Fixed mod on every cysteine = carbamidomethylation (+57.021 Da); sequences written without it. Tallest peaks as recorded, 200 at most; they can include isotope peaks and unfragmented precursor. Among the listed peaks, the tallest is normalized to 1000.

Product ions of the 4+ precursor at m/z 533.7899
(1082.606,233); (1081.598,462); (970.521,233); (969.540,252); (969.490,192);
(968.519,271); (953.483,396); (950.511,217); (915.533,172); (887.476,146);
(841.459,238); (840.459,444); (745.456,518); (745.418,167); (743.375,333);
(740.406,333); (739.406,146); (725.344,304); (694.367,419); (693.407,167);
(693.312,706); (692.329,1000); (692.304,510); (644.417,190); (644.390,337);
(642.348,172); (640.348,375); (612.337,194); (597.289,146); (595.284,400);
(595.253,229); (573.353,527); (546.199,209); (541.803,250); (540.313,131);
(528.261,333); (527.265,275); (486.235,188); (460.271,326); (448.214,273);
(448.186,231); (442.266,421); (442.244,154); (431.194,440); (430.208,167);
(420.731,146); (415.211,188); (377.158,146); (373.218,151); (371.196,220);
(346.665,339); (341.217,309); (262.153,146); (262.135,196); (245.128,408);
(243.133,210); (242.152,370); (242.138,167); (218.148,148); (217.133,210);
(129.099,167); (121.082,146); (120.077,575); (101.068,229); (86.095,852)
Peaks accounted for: y2 at 262.135, y6 at 692.329, y6++ at 346.665, b2 at 242.152, b3 at 341.217, b4 at 442.266, b8 at 840.459, b9 at 968.519, b10 at 1081.598, y16-H2O++ at 887.476, b9-H2O at 950.511, internal-PGFQ at 430.208, internal-PFAD at 431.194, internal-PPGFQL at 640.348, immonium L/I at 86.095, b8 isotope at 841.459, b10 isotope at 1082.606
Best hit: IQVTPPGFQLVFLPFADDK (confident, 99%)
Formula: C103H154N22O27 | Monoisotopic mass: 2131.1354 Da | Share of listed intensity explained: 34% | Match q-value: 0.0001 | Protein: X-ray repair cross-complementing protein 6 (XRCC6, P12956) | Location: 425-443 | Organism: Homo sapiens

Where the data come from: The sample was prepared from Homo sapiens. Deep proteome profiling of a human induced pluripotent stem cell line by single-shot LC-MS/MS on a two-meter monolithic silica C18 capillary column without prefractionation. there are no experimental groups. The sample: strain: 414C2 induced pluripotent stem cell line; material: cells. The digestion used trypsin. Mass spectrometer used: TripleTOF 5600.